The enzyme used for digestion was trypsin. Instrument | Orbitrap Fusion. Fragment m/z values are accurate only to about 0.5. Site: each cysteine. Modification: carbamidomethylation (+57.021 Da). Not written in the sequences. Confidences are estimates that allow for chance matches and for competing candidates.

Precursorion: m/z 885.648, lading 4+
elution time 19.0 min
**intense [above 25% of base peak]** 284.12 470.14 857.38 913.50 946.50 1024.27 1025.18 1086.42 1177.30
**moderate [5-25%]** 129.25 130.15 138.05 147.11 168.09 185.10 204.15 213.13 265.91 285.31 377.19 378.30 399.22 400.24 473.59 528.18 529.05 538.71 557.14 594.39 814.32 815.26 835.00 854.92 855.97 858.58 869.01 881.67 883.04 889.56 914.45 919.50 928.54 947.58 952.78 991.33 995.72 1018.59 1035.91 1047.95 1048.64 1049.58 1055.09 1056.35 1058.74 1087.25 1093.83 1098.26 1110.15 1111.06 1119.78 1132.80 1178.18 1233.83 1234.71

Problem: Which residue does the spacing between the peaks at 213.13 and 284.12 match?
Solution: Between the peaks lies a gap of 70.99, matching alanine (A), for which the residue mass is 71.04.

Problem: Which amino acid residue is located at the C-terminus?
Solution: Lysine, symbol K.

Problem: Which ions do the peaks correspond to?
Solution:
| m/z | ion |
|---|---|
| 147.11 | y1 +K |
| 377.19 | y3 +TE |
| 889.56 | y8 |
| 946.50 | y9 +G |
| 594.39 | y11(2+) +IQ |
| 883.04 | y26(3+) |
| 1024.27 | y30(3+) |
| 1047.95 | y31(3+) +A |
| 1086.42 | y32(3+) +D |
| 1110.15 | y33(3+) +A |
| 213.13 | b2 +DP |
| 284.12 | b3 +A |
| 399.22 | b4 +D |
| 470.14 | b5 +A |
| 557.14 | b6 +S |
| 814.32 | b16(2+) |
| 913.50 | b19(2+) +AGA |
| 1055.09 | b22(2+) +PGE |
| 1177.30 | b24(2+) +ED |
| 1233.83 | b25(2+) +I |
| 129.25 | y1-18 |
| 130.15 | y1-17 |
| 869.01 | b18-18(2+) |
| 185.10 | a2 |
| 1119.78 | b23(2+) or y22-18(2+) |
| 947.58 | y9+i |

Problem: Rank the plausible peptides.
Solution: DPADASEAHESSSRGEAGAPGEEDIQGPTKADTEK - 99%